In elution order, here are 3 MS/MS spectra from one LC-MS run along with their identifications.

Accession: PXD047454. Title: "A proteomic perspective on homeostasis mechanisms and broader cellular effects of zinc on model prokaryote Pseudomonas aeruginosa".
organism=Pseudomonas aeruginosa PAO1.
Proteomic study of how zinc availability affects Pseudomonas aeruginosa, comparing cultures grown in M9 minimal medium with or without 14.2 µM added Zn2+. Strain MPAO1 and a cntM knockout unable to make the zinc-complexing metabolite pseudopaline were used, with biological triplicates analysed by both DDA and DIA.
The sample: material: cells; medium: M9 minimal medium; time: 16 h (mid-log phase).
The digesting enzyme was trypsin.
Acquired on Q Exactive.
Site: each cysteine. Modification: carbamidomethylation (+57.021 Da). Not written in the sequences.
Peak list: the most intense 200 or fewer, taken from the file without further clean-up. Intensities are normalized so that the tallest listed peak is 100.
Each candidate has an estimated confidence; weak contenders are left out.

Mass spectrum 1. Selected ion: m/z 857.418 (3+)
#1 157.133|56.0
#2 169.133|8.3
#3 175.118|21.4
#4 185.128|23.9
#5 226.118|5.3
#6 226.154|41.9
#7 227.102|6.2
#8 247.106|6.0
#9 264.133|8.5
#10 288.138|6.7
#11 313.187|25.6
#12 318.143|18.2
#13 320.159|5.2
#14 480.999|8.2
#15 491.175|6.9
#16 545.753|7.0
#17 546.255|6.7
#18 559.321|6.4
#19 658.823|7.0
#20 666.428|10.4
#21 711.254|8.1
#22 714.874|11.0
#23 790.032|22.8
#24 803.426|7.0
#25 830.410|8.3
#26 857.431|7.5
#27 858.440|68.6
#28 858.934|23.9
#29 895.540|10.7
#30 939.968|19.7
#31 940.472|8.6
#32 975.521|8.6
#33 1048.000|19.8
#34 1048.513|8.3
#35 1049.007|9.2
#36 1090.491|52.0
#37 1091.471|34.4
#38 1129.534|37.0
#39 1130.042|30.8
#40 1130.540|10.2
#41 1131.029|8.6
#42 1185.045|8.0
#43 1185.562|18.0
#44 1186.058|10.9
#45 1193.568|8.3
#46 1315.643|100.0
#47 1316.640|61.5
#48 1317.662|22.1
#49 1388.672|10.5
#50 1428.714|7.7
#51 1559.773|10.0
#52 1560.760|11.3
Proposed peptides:
1) AIQYDTYGVMLPKPEASSEVSER (good)
Modified residues: none | Chemical formula: C112H176N28O39S | Taxon: Pseudomonas aeruginosa | Order not shown by the fragments: A1-I2, D5-T6, Y7-V9, P12-K13, P14-E22
Annotated peaks:
* 175.118 = y1
* 1090.491 = y10
* 545.753 = y10²⁺
* 1315.643 = y12
* 1428.714 = y13
* 714.874 = y13²⁺
* 1559.773 = y14
* 939.968 = y17²⁺
* 1048.000 = y19²⁺
* 1129.534 = y20²⁺
* 1193.568 = y21²⁺
* 185.128 = b2
* 313.187 = b3
* 1185.045 = y21-NH3²⁺
* 1560.760 = b14-NH3
* 157.133 = a2
* 226.154 = int(PK)
* 227.102 = int(PE)
* 288.138 = int(GVM)
* 320.159 = int(YGV)
* 546.255 = y10²⁺+i
* 940.472 = y17²⁺+i
* 1130.042 = y20²⁺+i
* 1130.540 = y20²⁺+2i
* 1316.640 = y12+i

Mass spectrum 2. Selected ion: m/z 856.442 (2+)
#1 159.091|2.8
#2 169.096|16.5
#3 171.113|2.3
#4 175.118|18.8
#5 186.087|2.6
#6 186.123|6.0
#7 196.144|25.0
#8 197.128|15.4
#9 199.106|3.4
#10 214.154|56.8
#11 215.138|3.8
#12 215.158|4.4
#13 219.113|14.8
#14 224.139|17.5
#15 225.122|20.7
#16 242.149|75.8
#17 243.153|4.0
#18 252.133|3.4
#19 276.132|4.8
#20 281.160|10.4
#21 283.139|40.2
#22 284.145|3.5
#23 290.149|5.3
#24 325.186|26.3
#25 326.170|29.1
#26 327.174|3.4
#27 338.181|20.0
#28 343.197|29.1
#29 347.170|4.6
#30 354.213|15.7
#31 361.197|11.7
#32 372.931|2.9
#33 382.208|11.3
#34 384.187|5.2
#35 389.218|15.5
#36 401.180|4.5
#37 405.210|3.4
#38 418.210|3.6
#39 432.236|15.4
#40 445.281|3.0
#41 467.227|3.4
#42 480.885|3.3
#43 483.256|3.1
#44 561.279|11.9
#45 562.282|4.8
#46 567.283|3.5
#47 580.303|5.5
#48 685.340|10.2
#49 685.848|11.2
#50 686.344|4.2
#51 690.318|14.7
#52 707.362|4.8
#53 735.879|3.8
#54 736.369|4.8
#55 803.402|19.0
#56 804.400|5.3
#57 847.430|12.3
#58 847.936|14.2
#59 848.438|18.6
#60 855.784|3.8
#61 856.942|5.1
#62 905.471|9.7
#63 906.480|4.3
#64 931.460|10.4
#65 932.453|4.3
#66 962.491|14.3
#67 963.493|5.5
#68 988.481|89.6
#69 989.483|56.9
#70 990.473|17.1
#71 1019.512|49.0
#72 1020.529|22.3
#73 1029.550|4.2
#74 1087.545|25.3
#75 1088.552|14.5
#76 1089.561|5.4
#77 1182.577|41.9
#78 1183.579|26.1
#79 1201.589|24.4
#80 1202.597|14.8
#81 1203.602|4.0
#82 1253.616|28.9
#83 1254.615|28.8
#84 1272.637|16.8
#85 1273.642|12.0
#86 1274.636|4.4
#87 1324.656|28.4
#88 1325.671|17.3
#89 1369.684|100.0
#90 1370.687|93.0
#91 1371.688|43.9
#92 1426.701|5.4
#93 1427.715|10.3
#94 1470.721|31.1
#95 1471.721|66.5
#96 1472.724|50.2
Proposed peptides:
1) QITPANVGQLEEAWR (firm)
Modified residues: none | Chemical formula: C75H118N22O24 | Taxon: Pseudomonas aeruginosa | Order not shown by the fragments: Q1-I2
Annotated peaks:
* 175.118 = y1
* 361.197 = y2
* 432.236 = y3
* 561.279 = y4
* 690.318 = y5
* 803.402 = y6
* 931.460 = y7
* 988.481 = y8
* 1087.545 = y9
* 1201.589 = y10
* 1272.637 = y11
* 1369.684 = y12
* 685.340 = y12²⁺
* 1470.721 = y13
* 735.879 = y13²⁺
* 242.149 = b2
* 343.197 = b3
* 224.139 = b2-H2O
* 225.122 = b2-NH3
* 325.186 = b3-H2O
* 326.170 = b3-NH3
* 707.362 = b7-NH3
* 214.154 = a2
* 847.430 = precursor-H2O²⁺
* 847.936 = precursor-NH3²⁺
* 169.096 = int(PA)
* 171.113 = int(TP-CO)
* 186.087 = int(AN)
* 197.128 = int(IT-H2O)
* 199.106 = int(TP)
* 215.138 = int(IT)
* 283.139 = int(PAN)
* 382.208 = int(PANV)
* 384.187 = int(TPAN)
* 567.283 = int(PANVGQ)
* 159.091 = immonium W
* 215.158 = a2+i
* 243.153 = b2+i
* 284.145 = int(PAN)+i
* 327.174 = b3-NH3+i
* 562.282 = y4+i
* 685.848 = y12²⁺+i
* 686.344 = y12²⁺+2i
* 804.400 = y6+i
* 848.438 = precursor-NH3²⁺+i
* 989.483 = y8+i
* 1088.552 = y9+i
* 1089.561 = y9+2i
* 1202.597 = y10+i
* 1203.602 = y10+2i
* 1273.642 = y11+i
* 1274.636 = y11+2i
* 1370.687 = y12+i
* 1371.688 = y12+2i
Probable co-eluting peptide: IQFAAYGGPEVLEYR, charge 2, m/z 856.94; its peaks: y2 338.181, b3 389.218, y3 467.227, y4 580.303, y7 905.471, y8 962.491, y9 1019.512, y10 1182.577, y11 1253.616, y12 1324.656, y13 1471.721

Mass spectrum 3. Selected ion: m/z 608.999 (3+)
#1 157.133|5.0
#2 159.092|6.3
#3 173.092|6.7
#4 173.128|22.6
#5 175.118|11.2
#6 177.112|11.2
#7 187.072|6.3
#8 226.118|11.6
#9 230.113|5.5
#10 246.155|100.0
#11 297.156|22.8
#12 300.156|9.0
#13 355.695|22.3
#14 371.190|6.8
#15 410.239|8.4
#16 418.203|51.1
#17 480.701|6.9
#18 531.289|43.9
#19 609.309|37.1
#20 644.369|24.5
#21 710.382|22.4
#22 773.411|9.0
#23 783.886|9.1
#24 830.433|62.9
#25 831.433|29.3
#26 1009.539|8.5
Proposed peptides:
1) TAPQALTQALGELLGDAR (good)
Modified residues: none | Chemical formula: C78H133N23O27 | Taxon: Pseudomonas aeruginosa | Order not shown by the fragments: T1-A2, P3-L10, G15-D16
Annotated peaks:
* 175.118 = y1
* 246.155 = y2
* 418.203 = y4
* 531.289 = y5
* 644.369 = y6
* 773.411 = y7
* 830.433 = y8
* 173.092 = b2
* 187.072 = int(GE)
* 226.118 = int(PQ)
* 230.113 = int(TQ)
* 297.156 = int(APQ)
* 300.156 = int(LGE)
* 371.190 = int(ALGE)
* 410.239 = int(PQAL)
* 831.433 = y8+i